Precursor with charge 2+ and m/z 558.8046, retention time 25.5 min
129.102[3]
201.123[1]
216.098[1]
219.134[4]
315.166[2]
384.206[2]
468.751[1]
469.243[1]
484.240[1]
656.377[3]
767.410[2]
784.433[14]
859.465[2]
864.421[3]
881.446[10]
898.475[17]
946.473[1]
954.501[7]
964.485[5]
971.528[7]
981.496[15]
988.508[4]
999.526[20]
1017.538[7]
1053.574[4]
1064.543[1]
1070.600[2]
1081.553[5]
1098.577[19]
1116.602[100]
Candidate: KERELQNTV
Estimated probability: 99%
Modified residues: none; Backbone bonds with an ion: 6 of 8; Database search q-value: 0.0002; Residues whose order the peaks leave open: R3-L5
Assignments: 201.123: y2-H2O, 219.134: y2, 315.166: y3-H2O, 384.206: b6-NH3(2+), 656.377: b5, 767.410: b6-NH3, 784.433: b6, 859.465: y7, 881.446: b7-NH3, 898.475: b7, 971.528: a8, 988.508: y8, 999.526: b8, 1116.602: precursor

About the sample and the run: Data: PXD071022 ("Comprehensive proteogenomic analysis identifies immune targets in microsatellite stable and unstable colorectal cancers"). Taxonomy: Homo sapiens. The samples were not digested with a protease. Mass spectrometer: Orbitrap Ascend.